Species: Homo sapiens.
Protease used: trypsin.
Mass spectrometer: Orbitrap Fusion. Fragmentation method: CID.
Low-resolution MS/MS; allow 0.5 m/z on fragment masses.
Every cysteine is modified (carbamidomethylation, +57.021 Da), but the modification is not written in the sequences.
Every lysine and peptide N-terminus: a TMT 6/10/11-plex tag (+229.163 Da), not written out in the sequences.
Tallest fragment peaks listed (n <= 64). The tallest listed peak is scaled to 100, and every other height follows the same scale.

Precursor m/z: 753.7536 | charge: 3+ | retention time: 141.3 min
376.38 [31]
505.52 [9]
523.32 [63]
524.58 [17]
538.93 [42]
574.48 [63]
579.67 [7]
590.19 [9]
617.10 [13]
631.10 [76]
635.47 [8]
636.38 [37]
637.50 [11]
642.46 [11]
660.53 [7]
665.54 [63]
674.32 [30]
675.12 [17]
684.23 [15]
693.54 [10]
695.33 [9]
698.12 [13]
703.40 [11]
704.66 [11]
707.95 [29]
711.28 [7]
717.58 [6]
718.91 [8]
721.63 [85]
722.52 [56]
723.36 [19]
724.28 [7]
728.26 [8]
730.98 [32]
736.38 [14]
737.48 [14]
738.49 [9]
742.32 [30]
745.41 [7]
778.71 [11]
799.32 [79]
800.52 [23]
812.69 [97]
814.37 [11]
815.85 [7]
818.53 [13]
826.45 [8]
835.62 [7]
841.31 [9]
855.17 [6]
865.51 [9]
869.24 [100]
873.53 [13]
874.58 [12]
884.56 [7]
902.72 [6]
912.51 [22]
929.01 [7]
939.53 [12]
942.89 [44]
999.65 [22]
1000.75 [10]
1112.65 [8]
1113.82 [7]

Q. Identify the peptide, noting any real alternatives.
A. CIYCIHALSLYLFK
Certainty: 0.99

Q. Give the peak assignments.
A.
y(1)	376.38
y(2)	523.32
y(3)	636.38
y(4)	799.32
y(5)	912.51
y(6)	999.65
y(7)	1112.65
y(10) 2+	717.58
b(4)	826.45
b(5)	939.53
b(6) 2+	538.93
b(7) 2+	574.48
b(8) 2+	631.10
b(9) 2+	674.32
b(10) 2+	730.98
b(11) 2+	812.69
b(12) 2+	869.24
b(13) 2+	942.89
b(9)-H2O 2+	665.54
y(3) isotope	637.50
y(4) isotope	800.52
y(6) isotope	1000.75
y(7) isotope	1113.82

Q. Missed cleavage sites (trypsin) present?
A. No, none.

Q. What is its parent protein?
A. Ras GTPase-activating-like protein IQGAP1 (IQGAP1, P46940), residues 148 to 161.

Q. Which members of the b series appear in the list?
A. b4, b5, b6, b7, b8, b9, b10, b11, b12 and b13.

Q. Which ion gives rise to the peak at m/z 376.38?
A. The identity of the m/z 376.38 peak is y(1): the last residue (K), charge 1+.